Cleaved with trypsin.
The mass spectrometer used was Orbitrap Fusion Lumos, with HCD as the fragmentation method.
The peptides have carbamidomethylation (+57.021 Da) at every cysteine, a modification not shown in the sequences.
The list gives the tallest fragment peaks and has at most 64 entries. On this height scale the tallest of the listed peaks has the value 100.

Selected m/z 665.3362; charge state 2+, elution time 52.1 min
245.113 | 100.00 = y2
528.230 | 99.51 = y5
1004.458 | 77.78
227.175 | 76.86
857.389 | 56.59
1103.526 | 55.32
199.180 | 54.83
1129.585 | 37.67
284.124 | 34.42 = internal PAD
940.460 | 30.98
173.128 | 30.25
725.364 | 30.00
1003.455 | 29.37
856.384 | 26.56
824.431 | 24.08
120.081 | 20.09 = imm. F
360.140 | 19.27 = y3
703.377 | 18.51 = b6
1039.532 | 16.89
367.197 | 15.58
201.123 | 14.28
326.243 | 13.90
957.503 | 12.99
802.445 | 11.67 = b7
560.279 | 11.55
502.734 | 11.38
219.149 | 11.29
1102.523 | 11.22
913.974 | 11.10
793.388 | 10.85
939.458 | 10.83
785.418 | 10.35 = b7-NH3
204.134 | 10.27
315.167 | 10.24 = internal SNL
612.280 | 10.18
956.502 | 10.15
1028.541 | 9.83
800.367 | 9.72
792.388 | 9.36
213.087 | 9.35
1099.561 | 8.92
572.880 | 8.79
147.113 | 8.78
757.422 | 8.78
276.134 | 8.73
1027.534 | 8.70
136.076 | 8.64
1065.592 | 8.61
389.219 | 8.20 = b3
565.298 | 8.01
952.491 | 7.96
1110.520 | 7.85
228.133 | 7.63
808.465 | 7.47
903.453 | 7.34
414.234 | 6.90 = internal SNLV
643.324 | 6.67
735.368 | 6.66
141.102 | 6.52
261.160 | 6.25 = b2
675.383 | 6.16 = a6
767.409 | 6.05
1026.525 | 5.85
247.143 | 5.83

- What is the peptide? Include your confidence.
  LFQSNLVPADPE (very high, 98%)